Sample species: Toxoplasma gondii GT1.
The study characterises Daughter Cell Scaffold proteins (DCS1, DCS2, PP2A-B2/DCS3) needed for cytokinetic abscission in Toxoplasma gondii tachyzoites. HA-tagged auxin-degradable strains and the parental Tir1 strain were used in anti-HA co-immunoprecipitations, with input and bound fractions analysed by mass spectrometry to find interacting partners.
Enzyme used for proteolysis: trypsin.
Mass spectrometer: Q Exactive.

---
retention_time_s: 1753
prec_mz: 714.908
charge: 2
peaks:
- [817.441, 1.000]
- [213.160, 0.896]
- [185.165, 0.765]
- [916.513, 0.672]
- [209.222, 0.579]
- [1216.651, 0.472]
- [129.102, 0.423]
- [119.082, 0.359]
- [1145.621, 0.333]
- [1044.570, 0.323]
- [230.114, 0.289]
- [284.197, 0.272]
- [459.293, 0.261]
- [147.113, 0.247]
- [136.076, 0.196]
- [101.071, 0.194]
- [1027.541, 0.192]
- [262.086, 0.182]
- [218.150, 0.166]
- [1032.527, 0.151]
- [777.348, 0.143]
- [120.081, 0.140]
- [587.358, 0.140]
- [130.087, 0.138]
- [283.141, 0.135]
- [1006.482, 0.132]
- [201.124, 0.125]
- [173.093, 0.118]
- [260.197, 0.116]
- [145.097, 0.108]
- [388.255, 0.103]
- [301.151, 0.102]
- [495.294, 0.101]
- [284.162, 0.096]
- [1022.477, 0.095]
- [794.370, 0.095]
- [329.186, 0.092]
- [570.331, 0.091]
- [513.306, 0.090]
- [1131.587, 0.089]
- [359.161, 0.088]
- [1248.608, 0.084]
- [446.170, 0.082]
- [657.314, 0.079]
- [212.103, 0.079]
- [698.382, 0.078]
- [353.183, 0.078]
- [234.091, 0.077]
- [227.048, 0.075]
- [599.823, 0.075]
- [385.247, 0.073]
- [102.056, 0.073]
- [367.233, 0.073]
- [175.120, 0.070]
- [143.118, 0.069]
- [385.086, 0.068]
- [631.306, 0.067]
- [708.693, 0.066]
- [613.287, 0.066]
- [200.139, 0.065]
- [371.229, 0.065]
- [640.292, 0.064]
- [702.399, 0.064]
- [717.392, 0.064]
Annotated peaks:
y1 +K: 147.11
y2 +L: 260.20
y3 +Q: 388.26
y4 +A: 459.29
y5 +Q: 587.36
y7 +TE: 817.44
y8 +V: 916.51
y9 +Q: 1044.57
y10 +T: 1145.62
y11 +A: 1216.65
b2 +VL: 213.16
b3 +A: 284.20
b4 +T: 385.25
b5 +Q: 513.31
y1-H2O: 129.10
y1-NH3: 130.09
y3-NH3: 371.23
y5-NH3: 570.33
y6-H2O: 698.38
y9-NH3: 1027.54
y11-H2O 2+: 599.82
b4-H2O: 367.23
b5-H2O: 495.29
a2: 185.17
internal AT-CO: 145.10
internal AT: 173.09
internal VT: 201.12
internal TQ-H2O: 212.10
internal TQ: 230.11
internal ATQ-H2O: 283.14
internal ATQ: 301.15
imm(Q): 101.07
imm(E): 102.06
Assignment: VLATQVTEQAQLK
Confidence in the match: 0.99
Molecular formula: C62H109N17O21; Calculated mass: 1427.7984 Da; Share of listed intensity explained: 69%; Backbone bonds with an ion: 10 of 12; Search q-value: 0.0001; Species: Toxoplasma gondii